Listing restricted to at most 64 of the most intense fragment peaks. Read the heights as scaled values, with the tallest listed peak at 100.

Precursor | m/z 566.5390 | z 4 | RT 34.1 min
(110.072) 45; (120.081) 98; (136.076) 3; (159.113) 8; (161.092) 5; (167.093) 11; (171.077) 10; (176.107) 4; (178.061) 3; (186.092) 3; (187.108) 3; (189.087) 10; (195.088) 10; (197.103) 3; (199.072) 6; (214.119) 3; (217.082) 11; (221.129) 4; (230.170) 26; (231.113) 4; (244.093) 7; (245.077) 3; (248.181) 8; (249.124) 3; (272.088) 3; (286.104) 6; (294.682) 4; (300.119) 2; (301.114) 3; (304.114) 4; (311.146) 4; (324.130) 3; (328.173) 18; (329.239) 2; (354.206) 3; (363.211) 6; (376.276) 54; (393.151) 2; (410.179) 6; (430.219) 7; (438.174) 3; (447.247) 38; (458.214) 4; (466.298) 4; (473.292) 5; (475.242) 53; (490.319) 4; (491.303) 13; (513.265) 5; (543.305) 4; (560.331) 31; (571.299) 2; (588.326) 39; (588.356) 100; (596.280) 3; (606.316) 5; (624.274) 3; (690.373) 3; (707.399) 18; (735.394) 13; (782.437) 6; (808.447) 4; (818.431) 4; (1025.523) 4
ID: RGNFLFTSESVNEGHPDK(tmt)
Confidence: 99%
Mods: a TMT 6/10/11-plex tag on K18 | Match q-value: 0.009 | Protein match: S-adenosylmethionine synthase (MAT, Q9GN14) | Protein positions: 8-25 | Observed mass: 2262.127 Da
Annotation:
(110.072) 45 "immonium H"; (120.081) 98 "immonium F"; (136.076) 3 "unknown"; (159.113) 8 "int. SV-CO"; (161.092) 5 "int. TS-CO"; (167.093) 11 "int. GH-CO"; (171.077) 10 "int. TS-H2O"; (176.107) 4 "unknown"; (178.061) 3 "unknown"; (186.092) 3 "unknown"; (187.108) 3 "int. SV"; (189.087) 10 "int. TS"; (195.088) 10 "int. GH"; (197.103) 3 "b2-NH3"; (199.072) 6 "int. SE-H2O"; (214.119) 3 "int. VN"; (217.082) 11 "int. SE"; (221.129) 4 "int. FT-CO"; (230.170) 26 "tag ion"; (231.113) 4 "int. FT-H2O"; (244.093) 7 "int. NE"; (245.077) 3 "unknown"; (248.181) 8 "unknown"; (249.124) 3 "int. FT"; (272.088) 3 "unknown"; (286.104) 6 "int. SES-H2O"; (294.682) 4 "y3++"; (300.119) 2 "unknown"; (301.114) 3 "int. NEG"; (304.114) 4 "int. SES"; (311.146) 4 "b3-NH3"; (324.130) 3 "int. EGH"; (328.173) 18 "b3"; (329.239) 2 "unknown"; (354.206) 3 "y4-H2O++"; (363.211) 6 "y4++"; (376.276) 54 "y1"; (393.151) 2 "unknown"; (410.179) 6 "unknown"; (430.219) 7 "unknown"; (438.174) 3 "int. NEGH"; (447.247) 38 "a4"; (458.214) 4 "b4-NH3"; (466.298) 4 "unknown"; (473.292) 5 "y2-H2O"; (475.242) 53 "b4"; (490.319) 4 "unknown"; (491.303) 13 "y2"; (513.265) 5 "y7++"; (543.305) 4 "unknown"; (560.331) 31 "a5"; (571.299) 2 "b5-NH3"; (588.326) 39 "b5"; (588.356) 100 "y3"; (596.280) 3 "unknown"; (606.316) 5 "y9++"; (624.274) 3 "unknown"; (690.373) 3 "unknown"; (707.399) 18 "y4-H2O"; (735.394) 13 "b6"; (782.437) 6 "y5"; (808.447) 4 "unknown"; (818.431) 4 "b7-H2O"; (1025.523) 4 "y7"

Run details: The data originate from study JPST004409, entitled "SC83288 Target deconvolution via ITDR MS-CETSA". Species of origin: Plasmodium falciparum. Target deconvolution of the antimalarial compound SC83288 in live Plasmodium falciparum using isothermal dose-response mass spectrometry cellular thermal shift assay (ITDR-MS-CETSA). Cells were treated with a 10-point drug concentration range plus DMSO, heated at one of four temperatures (37, 50, 55, 60 °C), and the dose series was multiplexed by TMT labelling and split into 20 high-pH fractions per temperature. Sample details: run type: fraction series; material: live cells; treatment: SC83288 dose series and vehicle (DMSO); thermal challenge temperature: 37 °C; TMT channels: 10-point SC83288 concentration range and DMSO; fraction: 8. Peptides were produced with trypsin as the protease. Measured on Q Exactive (HCD).